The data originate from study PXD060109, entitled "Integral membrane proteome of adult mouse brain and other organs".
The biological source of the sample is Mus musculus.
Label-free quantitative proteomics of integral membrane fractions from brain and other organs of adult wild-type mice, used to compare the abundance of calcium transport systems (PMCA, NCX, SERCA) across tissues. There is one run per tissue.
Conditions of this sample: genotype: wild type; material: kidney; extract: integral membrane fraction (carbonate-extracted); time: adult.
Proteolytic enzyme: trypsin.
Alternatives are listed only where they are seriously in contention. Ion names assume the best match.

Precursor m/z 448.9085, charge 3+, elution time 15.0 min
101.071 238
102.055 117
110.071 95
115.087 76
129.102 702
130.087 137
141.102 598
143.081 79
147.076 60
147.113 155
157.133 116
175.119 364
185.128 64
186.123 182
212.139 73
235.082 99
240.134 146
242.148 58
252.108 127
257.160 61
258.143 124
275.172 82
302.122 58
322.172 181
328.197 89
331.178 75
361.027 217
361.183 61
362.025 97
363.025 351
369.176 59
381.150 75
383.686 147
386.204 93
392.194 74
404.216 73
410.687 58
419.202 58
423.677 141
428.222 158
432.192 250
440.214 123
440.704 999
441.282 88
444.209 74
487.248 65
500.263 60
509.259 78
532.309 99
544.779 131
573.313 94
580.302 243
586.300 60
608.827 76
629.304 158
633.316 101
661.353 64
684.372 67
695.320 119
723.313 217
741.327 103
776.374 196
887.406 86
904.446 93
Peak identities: 147.11 y(1)+ | 275.17 y(2)+ | 404.22 y(3)+ | 532.31 y(4)+ | 661.35 y(5)+ | 331.18 y(5)++ | 776.37 y(6)+ | 904.45 y(7)+ | 509.26 y(8)++ | 544.78 y(9)++ | 580.30 y(10)++ | 257.16 b(2)+ | 328.20 b(3)+ | 441.28 b(4)+ | 684.37 b(6)+ | 129.10 y(1)-H2O+ | 130.09 y(1)-NH3+ | 258.14 y(2)-NH3+ | 386.20 y(3)-H2O+ | 322.17 y(5)-H2O++ | 887.41 y(7)-NH3+ | 444.21 y(7)-NH3++ | 500.26 y(8)-H2O++ | 240.13 b(2)-NH3+ | 212.14 b(4)-H2O++ | 101.07 imm(Q) | 102.06 imm(E)
Hits:
#1 K(cam)AALQDEKEQK (tentative)
#2 (cam)-KAALQDEKEQK (speculative)
Observed mass: 1343.704 Da